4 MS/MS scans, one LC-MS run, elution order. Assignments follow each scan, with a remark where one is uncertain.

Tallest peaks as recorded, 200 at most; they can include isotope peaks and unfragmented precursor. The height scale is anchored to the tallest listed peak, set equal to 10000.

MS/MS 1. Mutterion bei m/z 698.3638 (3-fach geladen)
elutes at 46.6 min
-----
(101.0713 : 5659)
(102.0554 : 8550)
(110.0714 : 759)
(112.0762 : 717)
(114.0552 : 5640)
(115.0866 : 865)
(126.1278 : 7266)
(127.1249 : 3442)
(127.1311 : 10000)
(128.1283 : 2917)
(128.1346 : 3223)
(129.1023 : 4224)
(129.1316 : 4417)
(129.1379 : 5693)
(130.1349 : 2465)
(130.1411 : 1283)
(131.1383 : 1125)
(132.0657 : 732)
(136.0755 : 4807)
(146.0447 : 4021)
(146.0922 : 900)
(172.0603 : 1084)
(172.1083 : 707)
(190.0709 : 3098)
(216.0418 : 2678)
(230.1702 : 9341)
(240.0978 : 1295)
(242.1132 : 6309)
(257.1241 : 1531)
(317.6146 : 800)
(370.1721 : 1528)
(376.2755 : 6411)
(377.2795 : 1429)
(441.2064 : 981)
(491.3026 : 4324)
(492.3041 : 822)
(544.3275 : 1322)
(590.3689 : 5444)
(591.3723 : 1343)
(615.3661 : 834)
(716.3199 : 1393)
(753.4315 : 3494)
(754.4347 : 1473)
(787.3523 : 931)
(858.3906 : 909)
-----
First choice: [Acetyl]-AQQAADK[TMT6plex]Y[Phospho]LYVDK[TMT6plex] - highly likely
Modified residues: acetylation on the N-terminus, a TMT 6/10/11-plex tag on K7, phosphorylation on Y8 and a TMT 6/10/11-plex tag on K13
Molecular formula: C86[13C]8H148N19[15N]2O30P
Monoisotopic mass: 2092.0648 Da
Explained intensity: 79%
Measured neutral mass: 2092.070 Da
Assignments:
y1: 376.2755
y2: 491.3026
y3: 590.3689
y4: 753.4315
b1: 114.0552
b2: 242.1132
b3: 370.1721
b4: 441.2064
QQ internal: 257.1241
ADK[TMT6plex] internal: 544.3275
AADK[TMT6plex] internal: 615.3661
DK[TMT6plex]Y[Phospho] internal: 716.3199
imm. Q: 101.0713
imm. Y: 136.0755
imm. Y(ph): 216.0418
tag ion: 230.1702
reporter: 126.1278
reporter: 127.1249
reporter: 127.1311
reporter: 128.1283
reporter: 128.1346
reporter: 129.1316
reporter: 129.1379
reporter: 130.1349
reporter: 130.1411
reporter: 131.1383
y1 isotope: 377.2795
y2 isotope: 492.3041
y3 isotope: 591.3723
y4 isotope: 754.4347

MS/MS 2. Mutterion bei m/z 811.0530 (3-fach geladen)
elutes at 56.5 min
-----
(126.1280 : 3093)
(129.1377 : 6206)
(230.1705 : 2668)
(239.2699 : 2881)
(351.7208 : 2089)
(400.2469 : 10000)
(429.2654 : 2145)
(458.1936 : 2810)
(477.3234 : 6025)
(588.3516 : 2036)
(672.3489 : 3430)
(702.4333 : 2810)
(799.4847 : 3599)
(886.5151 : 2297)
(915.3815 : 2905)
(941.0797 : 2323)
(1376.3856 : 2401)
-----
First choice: [TMT6plex]-AQENY[Phospho]EGSEEVSPPQTK[TMT6plex] - highly likely
Modified residues: a TMT 6/10/11-plex tag on the N-terminus, phosphorylation on Y5 and a TMT 6/10/11-plex tag on K17
Molecular formula: C95[13C]8H162N23[15N]2O40P
Monoisotopic mass: 2430.1358 Da
Explained intensity: 83%
Measured neutral mass: 2430.137 Da
Assignments:
y2: 477.3234
y4: 702.4333
y4^2+: 351.7208
y5: 799.4847
y5^2+: 400.2469
y6: 886.5151
b2: 429.2654
b4: 672.3489
b5: 915.3815
y3-NH3: 588.3516
tag ion: 230.1705
reporter: 126.1280
reporter: 129.1377

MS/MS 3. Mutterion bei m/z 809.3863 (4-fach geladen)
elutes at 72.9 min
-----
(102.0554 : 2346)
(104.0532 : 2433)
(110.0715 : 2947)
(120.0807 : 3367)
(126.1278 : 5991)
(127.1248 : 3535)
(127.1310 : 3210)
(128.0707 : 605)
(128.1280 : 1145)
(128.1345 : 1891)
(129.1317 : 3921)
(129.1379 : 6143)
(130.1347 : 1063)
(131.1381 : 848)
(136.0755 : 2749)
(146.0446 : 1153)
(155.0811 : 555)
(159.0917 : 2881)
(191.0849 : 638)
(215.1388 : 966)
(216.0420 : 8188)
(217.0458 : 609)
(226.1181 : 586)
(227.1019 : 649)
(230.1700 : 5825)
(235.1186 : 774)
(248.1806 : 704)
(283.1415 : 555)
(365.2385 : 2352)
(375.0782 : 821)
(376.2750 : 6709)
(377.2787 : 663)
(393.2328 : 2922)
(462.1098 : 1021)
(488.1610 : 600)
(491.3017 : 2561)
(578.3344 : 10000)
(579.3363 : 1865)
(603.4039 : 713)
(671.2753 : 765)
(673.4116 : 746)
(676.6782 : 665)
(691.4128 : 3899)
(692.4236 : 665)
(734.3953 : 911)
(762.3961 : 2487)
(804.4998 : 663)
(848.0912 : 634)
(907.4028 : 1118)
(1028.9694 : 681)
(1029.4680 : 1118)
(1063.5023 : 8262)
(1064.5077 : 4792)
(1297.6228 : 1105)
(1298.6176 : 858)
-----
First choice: [TMT6plex]-YPSGGAWDPHPGQGFGESMY[Phospho]LLSDK[TMT6plex] - more likely than not / [TMT6plex]-YPSGGAWDPHPGQGFGES[Phospho]MYLLSDK[TMT6plex] - less likely
These differ only in where the modification sits.
Measured neutral mass: 3233.516 Da
Assignments for the leading candidate:
y1: 376.2750
y2: 491.3017
y3: 578.3344
y4: 691.4128
y5: 804.4998
b1: 393.2328
b6: 762.3961
b8: 1063.5023
b10: 1297.6228
b18^2+: 1028.9694
y4-H2O: 673.4116
y16-NH3^2+: 1029.4680
a1: 365.2385
PG internal: 155.0811
PH internal: 235.1186
PGQ internal: 283.1415
MY[Phospho] internal: 375.0782
SMY[Phospho] internal: 462.1098
MY[Phospho]L internal: 488.1610
imm. E: 102.0554
imm. M: 104.0532
imm. H: 110.0715
imm. F: 120.0807
imm. Y: 136.0755
imm. W: 159.0917
imm. Y(ph): 216.0420
tag ion: 230.1700
reporter: 126.1278
reporter: 127.1248
reporter: 127.1310
reporter: 128.1280
reporter: 128.1345
reporter: 129.1317
reporter: 129.1379
reporter: 130.1347
reporter: 131.1381
imm. Y(ph) isotope: 217.0458
y1 isotope: 377.2787
y3 isotope: 579.3363
b8 isotope: 1064.5077
b10 isotope: 1298.6176

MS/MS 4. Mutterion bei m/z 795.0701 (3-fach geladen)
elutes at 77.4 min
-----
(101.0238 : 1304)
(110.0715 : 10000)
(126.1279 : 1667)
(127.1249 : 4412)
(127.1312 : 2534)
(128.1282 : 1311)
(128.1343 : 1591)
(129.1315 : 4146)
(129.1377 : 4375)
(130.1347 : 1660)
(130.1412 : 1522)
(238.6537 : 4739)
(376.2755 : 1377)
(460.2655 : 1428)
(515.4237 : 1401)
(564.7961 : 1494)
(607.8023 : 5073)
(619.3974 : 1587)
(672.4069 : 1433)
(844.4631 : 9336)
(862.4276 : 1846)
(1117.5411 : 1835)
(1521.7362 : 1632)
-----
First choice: [TMT6plex]-LSLEGDHSTPPSAY[Phospho]GSVK[TMT6plex] - highly likely
Modified residues: a TMT 6/10/11-plex tag on the N-terminus, phosphorylation on Y14 and a TMT 6/10/11-plex tag on K18
Molecular formula: C96[13C]8H166N23[15N]2O36P
Monoisotopic mass: 2382.1874 Da
Explained intensity: 85%
Measured neutral mass: 2382.188 Da
Assignments:
y1: 376.2755
y4: 619.3974
y5: 862.4276
y8: 1117.5411
y9^2+: 607.8023
b4: 672.4069
b6: 844.4631
y12-H2O: 1521.7362
imm. H: 110.0715
reporter: 126.1279
reporter: 127.1249
reporter: 127.1312
reporter: 128.1282
reporter: 128.1343
reporter: 129.1315
reporter: 129.1377
reporter: 130.1347
reporter: 130.1412

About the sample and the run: Organism of origin: Homo sapiens. Sample conditions: material: epithelial cells; health: HER2-positive breast cancer; extract: phosphotyrosine immunoprecipitation and IMAC phosphopeptide enrichment. The sample was digested using trypsin. The peptide ions were fragmented by HCD; the mass spectrometer was Q Exactive.